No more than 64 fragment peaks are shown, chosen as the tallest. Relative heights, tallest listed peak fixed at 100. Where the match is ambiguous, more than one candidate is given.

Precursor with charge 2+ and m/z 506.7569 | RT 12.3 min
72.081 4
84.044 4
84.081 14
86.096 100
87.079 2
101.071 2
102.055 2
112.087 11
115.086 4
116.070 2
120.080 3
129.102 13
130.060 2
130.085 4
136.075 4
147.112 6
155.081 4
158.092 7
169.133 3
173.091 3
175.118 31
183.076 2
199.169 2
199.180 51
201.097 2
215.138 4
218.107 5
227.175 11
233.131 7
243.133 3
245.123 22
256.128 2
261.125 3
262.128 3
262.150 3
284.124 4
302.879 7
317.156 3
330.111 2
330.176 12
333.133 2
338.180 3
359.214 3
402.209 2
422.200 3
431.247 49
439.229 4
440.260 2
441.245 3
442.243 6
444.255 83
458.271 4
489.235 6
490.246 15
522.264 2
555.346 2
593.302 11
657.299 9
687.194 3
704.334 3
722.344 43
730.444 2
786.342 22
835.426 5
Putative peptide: LIEAM(ox)TYR 0.98
Formula: C44H73N11O14S; Theoretical neutral mass: 1011.5059 Da; Bond coverage: 5 of 7; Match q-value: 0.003; From protein: 2-oxoisovalerate dehydrogenase subunit alpha, mitochondrial (Bckdha, P50136); Taxon: Mus musculus; Termini: one end was not made by the enzyme; Order not fixed by the main ion series: A4-M5
Annotated peaks:
imm. E-H2O 84.04
imm. L/I 86.10
imm. E 102.06
imm. R-NH3 112.09
imm. Y 136.08
y1-NH3 158.09
y1 175.12
a2 199.18
b2 227.18
y2 338.18
y3-NH3 422.20
y3 439.23
y4-CH4SO 522.26
y5-CH4SO 593.30
y5 657.30
y6-CH4SO 722.34
y6 786.34
y7-CH4SO 835.43

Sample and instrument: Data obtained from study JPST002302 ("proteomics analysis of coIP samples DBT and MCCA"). The biological material was derived from Mus musculus. The protease here was trypsin. Instrument: Q Exactive; fragmentation: HCD.